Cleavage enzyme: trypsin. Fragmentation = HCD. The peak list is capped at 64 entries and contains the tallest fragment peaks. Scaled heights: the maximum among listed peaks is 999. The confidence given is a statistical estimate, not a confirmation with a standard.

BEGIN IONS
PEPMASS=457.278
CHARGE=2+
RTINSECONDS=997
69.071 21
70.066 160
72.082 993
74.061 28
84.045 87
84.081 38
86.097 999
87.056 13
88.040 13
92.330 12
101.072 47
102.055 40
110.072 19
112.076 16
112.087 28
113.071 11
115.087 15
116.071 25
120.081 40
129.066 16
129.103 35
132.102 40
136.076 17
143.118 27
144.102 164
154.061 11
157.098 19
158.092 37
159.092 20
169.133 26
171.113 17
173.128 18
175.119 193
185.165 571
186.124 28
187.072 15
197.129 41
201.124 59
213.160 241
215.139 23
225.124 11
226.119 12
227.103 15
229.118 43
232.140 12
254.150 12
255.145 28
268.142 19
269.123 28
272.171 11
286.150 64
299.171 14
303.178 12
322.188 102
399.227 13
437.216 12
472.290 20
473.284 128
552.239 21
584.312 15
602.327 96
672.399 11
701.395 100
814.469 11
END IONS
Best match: VLVEGLQR
Conf.: 99%
Matched intensity: 76%; Backbone bonds with an ion: 5 of 7; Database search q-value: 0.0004; Precursor neutral mass: 912.541 Da; Order not fixed by the main ion series: V1-L2, G5-L6
Assigned peaks: 175.119 [y(1)] | 303.178 [y(2)] | 473.284 [y(4)] | 602.327 [y(5)] | 701.395 [y(6)] | 213.160 [b(2)] | 158.092 [y(1)-NH3] | 286.150 [y(2)-NH3] | 584.312 [y(5)-H2O] | 185.165 [a(2)] | 143.118 [internal GL-CO] | 171.113 [internal GL] | 187.072 [internal EG] | 201.124 [internal VE-CO] | 229.118 [internal VE] | 299.171 [internal GLQ] | 399.227 [internal LVEG] | 72.082 [imm. V] | 84.045 [imm. E-H2O] | 86.097 [imm. L/I] | 101.072 [imm. Q] | 102.055 [imm. E] | 112.087 [imm. R-NH3]